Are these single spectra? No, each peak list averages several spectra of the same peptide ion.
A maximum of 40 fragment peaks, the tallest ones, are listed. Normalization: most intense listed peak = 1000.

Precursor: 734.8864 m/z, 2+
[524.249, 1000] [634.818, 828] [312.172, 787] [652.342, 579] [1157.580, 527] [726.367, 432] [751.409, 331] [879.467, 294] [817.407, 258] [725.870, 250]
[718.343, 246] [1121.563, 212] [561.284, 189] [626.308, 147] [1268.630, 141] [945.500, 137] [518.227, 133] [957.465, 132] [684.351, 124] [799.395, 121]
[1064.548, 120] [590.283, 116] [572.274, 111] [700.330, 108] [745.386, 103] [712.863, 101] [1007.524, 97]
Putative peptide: TVFGGQQVKPDHR, probability 0.99
Mods: none
Formula: C64H101N21O19
Theoretical neutral mass: 1467.7583 Da
Cleavages seen: 10 of 12
Annotation:
- y_2, 312.17
- y_4, 524.25
- y_5, 652.34
- y_6, 751.41
- y_7, 879.47
- y_8, 1007.52
- y_9, 1064.55
- y_10, 1121.56
- y_10^2, 561.28
- y_11, 1268.63
- y_11^2, 634.82
- y_12^2, 684.35
- b_6, 590.28
- b_7, 718.34
- b_8, 817.41
- b_9, 945.50
- b_11, 1157.58
- y_11-NH3^2, 626.31
- b_6-H2O, 572.27
- b_7-H2O, 700.33
- b_8-H2O, 799.40
- prec-H2O^2, 725.87
- prec-NH3^2, 726.37

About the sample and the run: Source species: Zea mays. How were the ions fragmented? By CID.